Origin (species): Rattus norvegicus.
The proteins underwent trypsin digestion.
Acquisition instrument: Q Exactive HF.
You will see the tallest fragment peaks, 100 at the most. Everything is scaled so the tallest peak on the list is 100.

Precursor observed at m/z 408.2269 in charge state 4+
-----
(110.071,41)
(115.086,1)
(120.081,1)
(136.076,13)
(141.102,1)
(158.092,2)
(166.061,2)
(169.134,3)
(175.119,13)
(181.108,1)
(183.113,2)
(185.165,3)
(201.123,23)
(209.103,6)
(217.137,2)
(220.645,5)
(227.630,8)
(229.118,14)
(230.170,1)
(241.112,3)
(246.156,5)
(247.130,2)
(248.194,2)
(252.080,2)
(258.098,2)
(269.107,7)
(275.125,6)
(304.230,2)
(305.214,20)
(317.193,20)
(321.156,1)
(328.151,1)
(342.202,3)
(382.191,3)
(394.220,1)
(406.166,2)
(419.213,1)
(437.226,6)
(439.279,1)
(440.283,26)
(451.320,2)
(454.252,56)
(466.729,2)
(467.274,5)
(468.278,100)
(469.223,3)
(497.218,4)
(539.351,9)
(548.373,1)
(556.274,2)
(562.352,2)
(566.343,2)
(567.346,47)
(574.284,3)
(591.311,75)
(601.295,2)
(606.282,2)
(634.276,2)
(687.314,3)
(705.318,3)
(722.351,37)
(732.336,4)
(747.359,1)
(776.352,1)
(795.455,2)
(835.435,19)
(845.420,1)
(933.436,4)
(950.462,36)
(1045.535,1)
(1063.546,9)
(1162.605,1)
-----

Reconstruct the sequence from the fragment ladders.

The neutral mass is 1628.878 Da for the 4+ precursor at m/z 408.2269.

Start at 19.018 (water plus a proton) and follow the y series from the C-terminus:
y1 175.119: +156.101 = R
y2 246.156: +71.037 = A
y3 317.193: +71.037 = A
y4 454.252: +137.059 = H
y5 591.311: +137.059 = H
y6 722.351: +131.040 = M
y7 835.435: +113.084 = L/I
y8 950.462: +115.027 = D
y9 1063.546: +113.084 = L/I
y10 1162.605: +99.059 = V
Final y -> MH+: 467.28 = Y with the terminal +304.21

Starting from a proton (1.007), the b series reads from the N-terminus:
b1 468.278: +467.271 = Y with the terminal +304.21
b2 567.346: +99.068 = V
b4 795.455: +228.109 = possibly D + L/I, or E + V, or M + P

The peptide that matches is [TMTpro]-YVIDLMHHAAR, with a calculated mass of 1628.878 Da. The masses do not tell L from I, so that choice is not read from the ladders.

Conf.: 99%
Fragment matches:
| m/z | ion |
|---|---|
| 175.12 | y1+ |
| 246.16 | y2+ |
| 317.19 | y3+ |
| 454.25 | y4+ |
| 227.63 | y4++ |
| 591.31 | y5+ |
| 722.35 | y6+ |
| 835.44 | y7+ |
| 950.46 | y8+ |
| 1063.55 | y9+ |
| 1162.61 | y10+ |
| 468.28 | b1+ |
| 567.35 | b2+ |
| 795.46 | b4+ |
| 158.09 | y1-NH3+ |
| 437.23 | y4-NH3+ |
| 574.28 | y5-NH3+ |
| 705.32 | y6-NH3+ |
| 933.44 | y8-NH3+ |
| 466.73 | y8-H2O++ |
| 1045.54 | y9-H2O+ |
| 440.28 | a1+ |
| 539.35 | a2+ |
| 181.11 | int. HA-CO |
| 201.12 | int. ID-CO |
| 209.10 | int. HA |
| 229.12 | int. ID |
| 241.11 | int. MH-CO |
| 247.13 | int. HH-CO |
| 269.11 | int. MH |
| 275.13 | int. HH |
| 342.20 | int. IDL |
| 382.19 | int. LMH |
| 406.17 | int. MHH |
| 497.22 | int. DLMH |
| 110.07 | H immonium |
| 136.08 | Y immonium |
| 305.21 | cleaved tag |